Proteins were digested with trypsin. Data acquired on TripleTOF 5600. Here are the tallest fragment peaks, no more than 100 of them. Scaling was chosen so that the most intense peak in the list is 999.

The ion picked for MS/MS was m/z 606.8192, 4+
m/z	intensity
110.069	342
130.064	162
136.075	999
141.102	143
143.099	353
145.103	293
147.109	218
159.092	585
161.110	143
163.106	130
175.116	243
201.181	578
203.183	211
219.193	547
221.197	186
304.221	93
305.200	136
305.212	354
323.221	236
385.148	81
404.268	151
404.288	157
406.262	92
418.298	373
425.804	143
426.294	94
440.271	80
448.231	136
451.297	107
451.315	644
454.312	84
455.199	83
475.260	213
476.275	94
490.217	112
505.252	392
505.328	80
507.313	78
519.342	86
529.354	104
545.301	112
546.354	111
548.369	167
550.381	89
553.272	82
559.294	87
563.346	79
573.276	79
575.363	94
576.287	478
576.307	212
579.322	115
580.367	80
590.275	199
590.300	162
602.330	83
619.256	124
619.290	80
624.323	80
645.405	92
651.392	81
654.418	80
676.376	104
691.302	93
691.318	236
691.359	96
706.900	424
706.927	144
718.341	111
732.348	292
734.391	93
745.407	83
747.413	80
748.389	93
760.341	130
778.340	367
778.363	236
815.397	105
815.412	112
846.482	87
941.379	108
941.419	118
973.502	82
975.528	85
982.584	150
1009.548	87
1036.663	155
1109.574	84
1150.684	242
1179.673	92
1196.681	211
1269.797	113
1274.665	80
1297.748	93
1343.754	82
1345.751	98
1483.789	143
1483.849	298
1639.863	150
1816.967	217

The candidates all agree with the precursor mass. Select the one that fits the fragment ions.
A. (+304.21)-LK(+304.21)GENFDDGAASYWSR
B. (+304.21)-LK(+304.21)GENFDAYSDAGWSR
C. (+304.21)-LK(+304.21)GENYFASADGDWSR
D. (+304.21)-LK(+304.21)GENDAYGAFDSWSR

(+304.21)-LK(+304.21)GENFDAYSDAGWSR, labeled B. Totals of matched b and y ions: 9 for A, 15 for B, 7 for C and 7 for D.

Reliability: fairly high
Peak identities:
ion	m/z
y1	175.116
y3	448.231
y4	505.252
y5	576.287
y6	691.318
y7	778.340
y8	941.419
b1	418.298
b2^2	425.804
b3^2	454.312
b4	1036.663
b5	1150.684
b6	1297.748
b7^2	706.900
b8	1483.849
y7-18	760.341
immonium Y	136.075
immonium W	159.092
tag ion	305.212